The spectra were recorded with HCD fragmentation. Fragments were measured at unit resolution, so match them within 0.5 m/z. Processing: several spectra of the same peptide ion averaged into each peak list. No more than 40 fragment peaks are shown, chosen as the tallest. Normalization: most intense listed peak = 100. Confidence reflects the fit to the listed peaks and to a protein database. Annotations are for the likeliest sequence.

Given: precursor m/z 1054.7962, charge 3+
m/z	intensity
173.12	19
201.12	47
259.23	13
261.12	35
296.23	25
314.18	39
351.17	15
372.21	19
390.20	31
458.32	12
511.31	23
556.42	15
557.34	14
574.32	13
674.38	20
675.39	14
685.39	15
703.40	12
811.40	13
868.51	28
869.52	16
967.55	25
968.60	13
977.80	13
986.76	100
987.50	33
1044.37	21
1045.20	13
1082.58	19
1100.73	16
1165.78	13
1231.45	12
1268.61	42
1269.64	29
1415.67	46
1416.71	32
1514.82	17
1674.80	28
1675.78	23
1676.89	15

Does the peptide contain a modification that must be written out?
Yes; carbamidomethylation on C14.

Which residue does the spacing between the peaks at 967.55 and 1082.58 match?
A gap of 115.03 fits aspartate (D), residue mass 115.03.

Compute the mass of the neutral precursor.
Take the m/z, subtract 1.00728, multiply what remains by 3, and you get 3161.367 Da.

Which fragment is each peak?
511.31 y5 | 674.38 y6 | 811.40 y7 | 868.51 y8 | 967.55 y9 | 1082.58 y10 | 1268.61 y12 | 1415.67 y13 | 1514.82 y14 | 1674.80 y15 | 986.76 y18++ | 1044.37 y19++ | 1100.73 y20++ | 201.12 b2 | 314.18 b3 | 574.32 b5 | 703.40 b6 | 296.23 b3-H2O | 685.39 b6-H2O | 173.12 a2 | 869.52 y8 13C | 968.60 y9 13C | 1269.64 y12 13C | 1416.71 y13 13C | 1675.78 y15 13C

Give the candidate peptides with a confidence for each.
1. EALMEEMELDPTVC(+57.02)VFGEDVGHYGGSYK (confidence 99%)

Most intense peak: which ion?
Assignment for m/z 986.76: y18++, i.e. the last 18 residues (PTVCVFGEDVGHYGGSYK), charge 2+.